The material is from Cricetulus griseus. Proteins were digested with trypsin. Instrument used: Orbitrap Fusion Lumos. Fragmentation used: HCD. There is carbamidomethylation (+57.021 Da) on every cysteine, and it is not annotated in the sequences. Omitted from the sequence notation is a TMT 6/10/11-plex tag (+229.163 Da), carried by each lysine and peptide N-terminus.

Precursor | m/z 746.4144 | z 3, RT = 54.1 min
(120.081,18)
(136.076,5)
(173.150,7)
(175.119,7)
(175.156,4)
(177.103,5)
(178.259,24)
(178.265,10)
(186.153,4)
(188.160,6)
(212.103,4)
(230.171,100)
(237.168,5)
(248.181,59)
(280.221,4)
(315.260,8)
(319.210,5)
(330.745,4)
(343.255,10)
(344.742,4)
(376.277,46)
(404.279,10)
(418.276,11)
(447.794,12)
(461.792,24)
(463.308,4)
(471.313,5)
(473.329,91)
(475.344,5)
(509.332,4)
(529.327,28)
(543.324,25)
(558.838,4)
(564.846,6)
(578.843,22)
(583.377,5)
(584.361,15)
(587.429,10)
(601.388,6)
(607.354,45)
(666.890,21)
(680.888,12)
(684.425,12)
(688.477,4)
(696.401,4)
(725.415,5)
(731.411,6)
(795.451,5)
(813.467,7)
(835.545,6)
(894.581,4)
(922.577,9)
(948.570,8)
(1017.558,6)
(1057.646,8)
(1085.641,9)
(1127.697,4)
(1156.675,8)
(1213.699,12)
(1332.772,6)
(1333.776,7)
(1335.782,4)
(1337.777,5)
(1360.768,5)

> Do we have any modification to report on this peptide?
Yes, it carries oxidation on M10.

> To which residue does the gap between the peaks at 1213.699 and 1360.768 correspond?
They sit 147.069 apart, and that matches phenylalanine (F) (residue mass 147.068).

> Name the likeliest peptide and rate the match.
KTFSYAGFEM[Oxidation]QPK, 99%

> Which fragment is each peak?
tag ion (230.171) | y2+ (473.329) | y1+ (376.277) | b7++ (607.354) | b5++ (543.324) | b4++ (461.792) | b6++ (578.843) | imm. F (120.081) | y3-NH3+ (584.361) | b8++ (680.888) | b7+ (1213.699) | y4-CH4SO+ (684.425) | b3++ (418.276) | b1+ (587.429) | b4+ (922.577) | b5+ (1085.641) | a5+ (1057.646) | b6+ (1156.675) | a8+ 13C (1333.776) | y5-CH4SO+ (813.467) | y7-CH4SO+ (1017.558) | b3+ (835.545) | y3+ (601.388) | a8+ (1332.772) | imm. Y (136.076) | y3-H2O+ (583.377) | y2++ (237.168) | b8+ (1360.768) | b2+ (688.477) | a4+ (894.581) | b2++ (344.742)